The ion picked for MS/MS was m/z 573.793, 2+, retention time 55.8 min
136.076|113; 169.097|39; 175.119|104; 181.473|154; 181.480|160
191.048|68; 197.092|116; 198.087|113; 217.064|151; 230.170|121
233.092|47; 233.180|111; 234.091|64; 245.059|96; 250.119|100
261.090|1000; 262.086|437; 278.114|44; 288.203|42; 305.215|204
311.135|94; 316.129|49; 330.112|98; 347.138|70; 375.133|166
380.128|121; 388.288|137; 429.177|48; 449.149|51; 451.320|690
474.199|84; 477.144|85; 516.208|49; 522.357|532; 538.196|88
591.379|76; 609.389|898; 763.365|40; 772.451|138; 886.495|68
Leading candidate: (+42.01)-AM(+15.99)NYSAK(+304.21)
Probability correct: 99%
Could also be: none
Modifications: acetylation on the N-terminus, oxidation on M2 and a TMTpro tag on K7
Calculated monoisotopic mass: 1145.5712 Da
Bond coverage: 5 of 6
Source protein: Cell cycle control protein 50A (Tmem30a, Q8VEK0)
Residues: 2-8
Protein's organism: Mus musculus
Neutral mass: 1145.571 Da
Assigned peaks: imm Y at 136.076 | b2-CH4SO+ at 197.092 | int(M(+15.99)N-CO) at 234.091 | int(NY-CO) at 250.119 | b2+ at 261.090 | int(M(+15.99)N) at 262.086 | int(NY) at 278.114 | intact tag at 305.215 | b3-CH4SO+ at 311.135 | a3+ at 347.138 | b3+ at 375.133 | y1+ at 451.320 | b4-CH4SO+ at 474.199 | y2+ at 522.357 | b4+ at 538.196 | y3-H2O+ at 591.379 | y3+ at 609.389 | y4+ at 772.451 | y5+ at 886.495

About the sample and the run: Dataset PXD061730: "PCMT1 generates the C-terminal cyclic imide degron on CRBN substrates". Species in the dataset: Homo sapiens and Mus musculus. Experimental condition: run type: fraction series; material: hippocampus; tmt channels: wild type and Crbn knockout mice (4 each); fraction: 14. Protein cleavage by trypsin. Measured on Orbitrap Eclipse (HCD).